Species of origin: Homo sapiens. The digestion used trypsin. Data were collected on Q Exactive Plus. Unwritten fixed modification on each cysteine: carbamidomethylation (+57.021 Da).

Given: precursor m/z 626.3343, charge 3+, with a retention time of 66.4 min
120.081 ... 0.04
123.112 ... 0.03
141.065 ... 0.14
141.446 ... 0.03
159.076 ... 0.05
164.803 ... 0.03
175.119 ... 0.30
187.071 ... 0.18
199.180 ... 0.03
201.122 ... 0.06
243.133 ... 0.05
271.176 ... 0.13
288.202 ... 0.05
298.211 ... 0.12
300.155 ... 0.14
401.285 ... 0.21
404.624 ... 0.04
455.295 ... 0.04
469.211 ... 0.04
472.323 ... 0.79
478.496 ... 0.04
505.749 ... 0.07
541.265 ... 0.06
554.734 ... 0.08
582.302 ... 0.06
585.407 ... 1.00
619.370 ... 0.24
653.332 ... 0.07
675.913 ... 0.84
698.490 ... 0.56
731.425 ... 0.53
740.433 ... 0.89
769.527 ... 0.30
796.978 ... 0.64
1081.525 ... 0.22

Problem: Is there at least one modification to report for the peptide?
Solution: Yes (phosphorylation on S6).

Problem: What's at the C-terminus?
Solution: Residue: arginine (R).

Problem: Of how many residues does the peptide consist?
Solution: The peptide has 16 residues.

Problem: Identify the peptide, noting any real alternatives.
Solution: ADIELS[Phospho]RNEALIALLR
Match probability: 0.99
Other contenders: none

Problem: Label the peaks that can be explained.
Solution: a_2 = 159.076; y_1 = 175.119; b_2 = 187.071; internal IE = 243.133; y_2-NH3 = 271.176; y_2 = 288.202; internal ALI = 298.211; b_3 = 300.155; y_3 = 401.285; y_4-NH3 = 455.295; y_4 = 472.323; b_9-H3PO4²⁺ = 505.749; b_10-H3PO4²⁺ = 541.265; b_9²⁺ = 554.734; y_5 = 585.407; y_11-H3PO4²⁺ = 619.370; y_12-H3PO4²⁺ = 675.913; y_6 = 698.490; y_13-H3PO4²⁺ = 740.433; y_7 = 769.527; y_14-H3PO4²⁺ = 796.978; b_10-H3PO4 = 1081.525

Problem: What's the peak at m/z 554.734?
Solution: The peak at m/z 554.734 is assigned to b_9²⁺, which represents the first 9 residues (ADIELSRNE), charge 2+.

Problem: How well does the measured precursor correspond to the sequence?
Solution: The theoretical m/z is 626.3346, which gives an error of -0.5 ppm.